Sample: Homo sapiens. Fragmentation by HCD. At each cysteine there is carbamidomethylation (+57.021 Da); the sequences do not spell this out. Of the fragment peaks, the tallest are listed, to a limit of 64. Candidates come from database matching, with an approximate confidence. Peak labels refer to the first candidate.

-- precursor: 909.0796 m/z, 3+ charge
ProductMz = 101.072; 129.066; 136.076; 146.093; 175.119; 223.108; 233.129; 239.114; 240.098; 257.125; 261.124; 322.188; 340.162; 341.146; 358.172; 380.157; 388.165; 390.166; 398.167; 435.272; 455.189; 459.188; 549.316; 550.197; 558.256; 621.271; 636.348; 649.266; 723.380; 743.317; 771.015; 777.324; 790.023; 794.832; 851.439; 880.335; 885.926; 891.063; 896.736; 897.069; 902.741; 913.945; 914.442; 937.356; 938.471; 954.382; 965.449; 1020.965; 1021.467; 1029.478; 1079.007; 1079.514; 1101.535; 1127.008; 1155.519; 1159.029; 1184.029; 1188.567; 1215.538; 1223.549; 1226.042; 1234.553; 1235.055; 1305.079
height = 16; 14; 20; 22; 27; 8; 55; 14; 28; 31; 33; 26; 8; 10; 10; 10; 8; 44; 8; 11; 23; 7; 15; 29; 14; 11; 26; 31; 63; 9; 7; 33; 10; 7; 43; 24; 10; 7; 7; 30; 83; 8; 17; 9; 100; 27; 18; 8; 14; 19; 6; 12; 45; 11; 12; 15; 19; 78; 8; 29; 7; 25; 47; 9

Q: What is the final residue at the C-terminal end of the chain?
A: Arginine (R).

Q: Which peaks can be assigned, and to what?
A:
175.12  y(1)
322.19  y(2)
435.27  y(3)
549.32  y(4)
636.35  y(5)
723.38  y(6)
851.44  y(7)
938.47  y(8)
1101.54  y(9)
1188.57  y(10)
1155.52  y(19)^2+
388.17  CVQ internal
390.17  PYE internal
550.20  PYEC internal
649.27  PYECV internal
777.32  PYECVQ internal
101.07  Q immonium
136.08  Y immonium

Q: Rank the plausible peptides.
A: TGEKPYECVQCGKSYSQSSNLFR (high, 90%)

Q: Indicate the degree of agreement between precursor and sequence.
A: The computed m/z is 909.0830; the error is therefore -3.8 ppm.

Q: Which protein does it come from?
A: Zinc finger protein 24 (ZNF24, P17028), residues 330 to 352.

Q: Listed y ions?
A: y1, y2, y3, y4, y5, y6, y7, y8, y9, y10 and y19.